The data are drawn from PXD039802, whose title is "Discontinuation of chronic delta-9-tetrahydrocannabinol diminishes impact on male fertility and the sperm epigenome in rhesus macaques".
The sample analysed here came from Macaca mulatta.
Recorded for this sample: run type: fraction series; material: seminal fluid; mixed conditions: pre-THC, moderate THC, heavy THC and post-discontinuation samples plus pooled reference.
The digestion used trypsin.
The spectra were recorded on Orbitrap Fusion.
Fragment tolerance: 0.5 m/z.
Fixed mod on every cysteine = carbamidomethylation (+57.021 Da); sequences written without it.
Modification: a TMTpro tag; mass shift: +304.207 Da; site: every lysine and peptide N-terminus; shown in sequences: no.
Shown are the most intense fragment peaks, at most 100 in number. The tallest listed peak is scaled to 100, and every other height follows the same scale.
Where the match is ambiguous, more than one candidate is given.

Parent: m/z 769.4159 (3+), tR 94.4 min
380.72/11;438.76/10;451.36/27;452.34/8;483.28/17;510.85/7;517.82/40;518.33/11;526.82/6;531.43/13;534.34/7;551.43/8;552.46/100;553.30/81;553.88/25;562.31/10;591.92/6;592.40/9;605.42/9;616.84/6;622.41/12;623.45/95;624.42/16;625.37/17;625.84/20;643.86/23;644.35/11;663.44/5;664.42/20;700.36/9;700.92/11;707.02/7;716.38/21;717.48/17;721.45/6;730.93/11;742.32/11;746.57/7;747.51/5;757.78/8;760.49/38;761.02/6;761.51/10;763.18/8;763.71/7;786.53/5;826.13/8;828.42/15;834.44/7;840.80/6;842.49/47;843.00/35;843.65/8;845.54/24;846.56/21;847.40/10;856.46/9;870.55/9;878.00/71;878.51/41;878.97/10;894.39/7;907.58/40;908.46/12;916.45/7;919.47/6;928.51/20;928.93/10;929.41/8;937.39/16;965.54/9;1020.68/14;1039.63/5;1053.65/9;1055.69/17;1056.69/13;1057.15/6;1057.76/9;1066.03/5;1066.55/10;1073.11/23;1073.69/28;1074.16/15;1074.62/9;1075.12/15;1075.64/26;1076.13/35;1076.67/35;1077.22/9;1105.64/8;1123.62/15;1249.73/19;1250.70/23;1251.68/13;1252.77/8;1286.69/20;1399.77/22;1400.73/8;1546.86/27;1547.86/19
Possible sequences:
  EMVTEASAYLFHATK: 0.99
Formula: C92[13C]14H166N20[15N]4O30S
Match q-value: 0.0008
Neutral mass: 2305.226 Da
Stretches of unproven order: M2-V3, T4-E5
Fragment ions: {"y1": 451.36, "y2": 552.46, "y3": 623.45, "y4": 760.49, "y5": 907.58, "y6": 1020.68, "y6^2": 510.85, "y7^2": 592.40, "y10^2": 707.02, "y14^2": 937.39, "y14^3": 625.37, "b3": 664.42, "b5": 894.39, "b6": 965.54, "b7^2": 526.82, "b8": 1123.62, "b8^2": 562.31, "b9": 1286.69, "b9^2": 643.86, "b10": 1399.77, "b10^2": 700.36, "b11": 1546.86, "b12^2": 842.49, "b13^2": 878.00, "y2-H2O": 534.34, "y3-H2O": 605.42, "b7-H2O^2": 517.82, "b8-H2O": 1105.64, "b14-H2O^2": 919.47, "precursor-H2O^3": 763.71, "y1 iso1": 452.34, "y3 iso1": 624.42, "y5 iso1": 908.46, "b10 iso1": 1400.73, "b11 iso1": 1547.86}